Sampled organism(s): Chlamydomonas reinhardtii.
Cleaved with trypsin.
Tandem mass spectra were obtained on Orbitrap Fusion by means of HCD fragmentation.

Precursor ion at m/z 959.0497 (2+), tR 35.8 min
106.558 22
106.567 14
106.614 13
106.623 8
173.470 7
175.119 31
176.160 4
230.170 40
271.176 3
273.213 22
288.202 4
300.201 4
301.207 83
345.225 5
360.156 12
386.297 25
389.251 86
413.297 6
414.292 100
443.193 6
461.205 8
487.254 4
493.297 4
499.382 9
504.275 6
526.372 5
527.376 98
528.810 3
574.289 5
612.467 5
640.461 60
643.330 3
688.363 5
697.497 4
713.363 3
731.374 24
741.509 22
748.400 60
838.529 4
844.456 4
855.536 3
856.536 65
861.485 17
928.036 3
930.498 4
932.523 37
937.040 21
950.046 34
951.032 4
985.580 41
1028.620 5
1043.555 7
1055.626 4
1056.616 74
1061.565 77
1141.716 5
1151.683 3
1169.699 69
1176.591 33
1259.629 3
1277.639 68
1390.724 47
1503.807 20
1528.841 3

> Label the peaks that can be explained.
y1 +R at 175.119 | y2 +L at 288.202 | y3 +T at 389.251 | y4 +D at 504.275 | y6 +PF at 748.400 | y7 +L at 861.485 | y8 +A at 932.523 | y9 +E at 1061.565 | y10 +D at 1176.591 | y11 +T at 1277.639 | y12 +L at 1390.724 | y13 +L at 1503.807 | b1 +(tmt)-A at 301.207 | b2 +I at 414.292 | b3 +L at 527.376 | b4 +L at 640.461 | b5 +T at 741.509 | b6 +D at 856.536 | b7 +E at 985.580 | b8 +A at 1056.616 | b9 +L at 1169.699 | b12 +PFD at 1528.841 | y2-NH3 at 271.176 | y4-NH3 at 487.254 | y6-NH3 at 731.374 | y7-NH3 at 844.456 | y9-H2O at 1043.555 | y11-H2O at 1259.629 | b6-H2O at 838.529 | b9-H2O at 1151.683 | a1 at 273.213 | a2 at 386.297 | a3 at 499.382 | a4 at 612.467 | a8 at 1028.620 | precursor-H2O++ at 950.046 | internal PFD at 360.156 | internal PFDT at 461.205 | internal PFDTL at 574.289 | intact tag at 230.170

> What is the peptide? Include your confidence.
#1 (tmt)-AILLTDEALPFDTLR [high]

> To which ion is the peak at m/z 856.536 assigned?
The peak at m/z 856.536 comes from b6, that is, the first 6 residues (AILLTD), charge 1+.

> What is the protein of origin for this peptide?
Flagellar associated protein (CHLRE_12g487700v5, A0A2K3D2B3), residues 287 to 301.

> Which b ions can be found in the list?
b1, b2, b3, b4, b5, b6, b7, b8, b9 and b12.